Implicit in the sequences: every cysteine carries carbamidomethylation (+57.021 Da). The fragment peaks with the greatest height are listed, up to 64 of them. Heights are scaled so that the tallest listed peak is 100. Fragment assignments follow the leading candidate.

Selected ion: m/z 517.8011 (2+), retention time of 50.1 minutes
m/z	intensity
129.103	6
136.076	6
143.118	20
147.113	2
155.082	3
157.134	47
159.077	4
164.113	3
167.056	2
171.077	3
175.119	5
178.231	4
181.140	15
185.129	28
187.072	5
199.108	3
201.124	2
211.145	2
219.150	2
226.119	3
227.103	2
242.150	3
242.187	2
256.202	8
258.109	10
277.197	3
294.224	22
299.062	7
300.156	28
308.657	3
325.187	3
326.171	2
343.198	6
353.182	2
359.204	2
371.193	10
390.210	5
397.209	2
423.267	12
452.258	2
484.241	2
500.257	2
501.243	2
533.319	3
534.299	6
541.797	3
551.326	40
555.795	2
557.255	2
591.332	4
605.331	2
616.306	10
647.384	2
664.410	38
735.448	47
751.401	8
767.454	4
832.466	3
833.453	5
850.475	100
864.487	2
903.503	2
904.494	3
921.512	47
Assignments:
m/z 181.14: y(1)
m/z 294.22: y(2)
m/z 423.27: y(3)
m/z 551.33: y(4)
m/z 664.41: y(5)
m/z 735.45: y(6)
m/z 850.48: y(7)
m/z 921.51: y(8)
m/z 185.13: b(2)
m/z 300.16: b(3)
m/z 371.19: b(4)
m/z 164.11: y(1)-NH3
m/z 277.20: y(2)-NH3
m/z 533.32: y(4)-H2O
m/z 534.30: y(4)-NH3
m/z 647.38: y(5)-NH3
m/z 832.47: y(7)-H2O
m/z 833.45: y(7)-NH3
m/z 903.50: y(8)-H2O
m/z 904.49: y(8)-NH3
m/z 452.26: y(8)-H2O++
m/z 353.18: b(4)-H2O
m/z 157.13: a(2)
m/z 343.20: a(4)
m/z 159.08: AD-CO internal
m/z 187.07: AD internal
m/z 242.15: LQ internal
m/z 258.11: QE internal
Likeliest peptide: LADALQELR(+6) - secure
PTMs: a heavy SILAC label on R9
Chemical formula: C38[13C]6H77N13O15
Calculated mass: 1033.5863 Da
Bonds covered: 8 of 8
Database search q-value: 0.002
Source protein: Prelamin-A/C (LMNA, P02545)
Location: 241-249
Precursor neutral mass: 1033.588 Da
Stretches of unproven order: none

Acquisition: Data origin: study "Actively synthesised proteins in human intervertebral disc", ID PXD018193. Species: Homo sapiens. The sample: material: nucleus pulposus; clinical group: adolescent idiopathic scoliosis (young, non-degenerated); treatment: ex vivo explant culture with heavy arginine and lysine in hypoxia (1% oxygen); time: 7 days; medium: arginine- and lysine-free alpha-MEM with 10% dialysed FBS, Arg6 and Lys4. Digest: trypsin. Measured on Orbitrap Fusion Lumos (HCD).